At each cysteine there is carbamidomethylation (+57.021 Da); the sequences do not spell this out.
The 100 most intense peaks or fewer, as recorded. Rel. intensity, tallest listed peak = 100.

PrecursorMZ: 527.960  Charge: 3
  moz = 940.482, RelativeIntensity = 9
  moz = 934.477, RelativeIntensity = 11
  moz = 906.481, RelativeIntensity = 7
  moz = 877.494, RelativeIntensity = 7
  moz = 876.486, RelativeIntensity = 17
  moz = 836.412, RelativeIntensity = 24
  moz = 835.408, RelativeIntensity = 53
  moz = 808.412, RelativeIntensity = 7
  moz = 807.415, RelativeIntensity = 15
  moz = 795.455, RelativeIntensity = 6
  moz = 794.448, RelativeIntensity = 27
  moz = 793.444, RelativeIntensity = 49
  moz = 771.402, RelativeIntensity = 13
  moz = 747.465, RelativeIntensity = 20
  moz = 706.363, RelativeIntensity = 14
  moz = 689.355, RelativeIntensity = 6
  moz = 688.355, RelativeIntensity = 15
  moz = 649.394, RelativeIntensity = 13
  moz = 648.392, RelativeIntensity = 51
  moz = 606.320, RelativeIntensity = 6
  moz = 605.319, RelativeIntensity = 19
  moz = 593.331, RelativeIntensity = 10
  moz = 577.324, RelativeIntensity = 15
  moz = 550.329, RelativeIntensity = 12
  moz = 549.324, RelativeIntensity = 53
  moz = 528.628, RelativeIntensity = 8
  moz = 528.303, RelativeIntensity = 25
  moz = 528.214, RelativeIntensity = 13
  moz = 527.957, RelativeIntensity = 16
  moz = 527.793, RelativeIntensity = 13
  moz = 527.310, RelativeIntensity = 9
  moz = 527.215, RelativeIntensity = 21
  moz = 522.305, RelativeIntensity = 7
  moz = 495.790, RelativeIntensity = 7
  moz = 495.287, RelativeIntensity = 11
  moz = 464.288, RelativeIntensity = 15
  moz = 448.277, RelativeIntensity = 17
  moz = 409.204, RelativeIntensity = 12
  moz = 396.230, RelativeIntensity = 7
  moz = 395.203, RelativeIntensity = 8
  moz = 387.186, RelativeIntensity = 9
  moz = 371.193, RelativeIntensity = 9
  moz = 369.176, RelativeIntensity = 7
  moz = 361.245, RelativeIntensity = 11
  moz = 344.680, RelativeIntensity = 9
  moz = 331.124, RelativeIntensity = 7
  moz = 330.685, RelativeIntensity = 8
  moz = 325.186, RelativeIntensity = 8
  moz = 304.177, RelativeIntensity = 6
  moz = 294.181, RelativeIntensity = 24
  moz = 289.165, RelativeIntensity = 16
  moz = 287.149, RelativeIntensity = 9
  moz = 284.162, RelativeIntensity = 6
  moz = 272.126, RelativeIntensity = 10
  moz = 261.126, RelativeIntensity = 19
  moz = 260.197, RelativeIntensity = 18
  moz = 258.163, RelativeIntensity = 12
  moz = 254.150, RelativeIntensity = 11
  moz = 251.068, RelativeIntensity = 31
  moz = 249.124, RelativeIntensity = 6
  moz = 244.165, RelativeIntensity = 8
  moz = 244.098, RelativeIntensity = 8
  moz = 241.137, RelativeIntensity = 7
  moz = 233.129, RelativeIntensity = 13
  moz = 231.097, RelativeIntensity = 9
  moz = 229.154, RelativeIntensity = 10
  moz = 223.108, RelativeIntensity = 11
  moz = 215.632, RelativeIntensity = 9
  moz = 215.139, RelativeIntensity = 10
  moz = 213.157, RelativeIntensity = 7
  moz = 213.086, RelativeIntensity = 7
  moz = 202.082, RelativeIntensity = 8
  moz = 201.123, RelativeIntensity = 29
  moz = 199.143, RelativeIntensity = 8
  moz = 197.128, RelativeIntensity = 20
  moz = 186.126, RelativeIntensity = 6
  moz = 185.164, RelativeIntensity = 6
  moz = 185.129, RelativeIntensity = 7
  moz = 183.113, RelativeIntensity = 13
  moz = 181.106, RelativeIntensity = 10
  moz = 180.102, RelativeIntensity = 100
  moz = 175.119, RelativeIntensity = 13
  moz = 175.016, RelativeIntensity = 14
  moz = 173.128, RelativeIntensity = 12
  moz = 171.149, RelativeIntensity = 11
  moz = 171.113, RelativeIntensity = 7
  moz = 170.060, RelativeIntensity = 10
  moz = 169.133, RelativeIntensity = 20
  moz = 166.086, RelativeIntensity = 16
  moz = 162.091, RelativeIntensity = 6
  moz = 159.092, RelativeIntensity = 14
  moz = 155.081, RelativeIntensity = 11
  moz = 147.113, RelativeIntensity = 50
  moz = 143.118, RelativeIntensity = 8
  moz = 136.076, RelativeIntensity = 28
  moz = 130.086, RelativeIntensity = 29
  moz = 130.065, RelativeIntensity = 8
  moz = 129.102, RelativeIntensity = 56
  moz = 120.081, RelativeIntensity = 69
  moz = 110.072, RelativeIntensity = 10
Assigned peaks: Imm-F (120.08); y(1)-H2O (129.10); b(7) (835.41); y(5) (549.32); y(6) (648.39); y(1) (147.11); y(1)-NH3 (130.09); b(7) isotope (836.41); y(7) (747.47); b(5) (605.32); y(2) (260.20); y(4) (448.28); prec^3 (527.96); b(6)-H2O (688.36); a(7) (807.42); a(5) (577.32); b(6) (706.36); y(6) isotope (649.39); y(5) isotope (550.33); b(7)-H2O^2 (409.20); y(3) (361.25); b(8) (934.48); b(2)-NH3 (287.15); b(6)-H2O^2 (344.68); a(7) isotope (808.41); a(8) (906.48); b(5) isotope (606.32); b(2) (304.18); b(6)-H2O isotope (689.36)
Peptide call: FRGPFTEVVTSTLK
Conf.: high
PTMs: none
Explained intensity: 40%
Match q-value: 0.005

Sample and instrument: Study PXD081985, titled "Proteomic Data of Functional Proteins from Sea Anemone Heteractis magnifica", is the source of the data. Sample conditions: organism: Heteractis magnifica; material: tentacle tissue. Enzymatic digestion was performed using trypsin. Instrument: Q Exactive (fragmentation by HCD).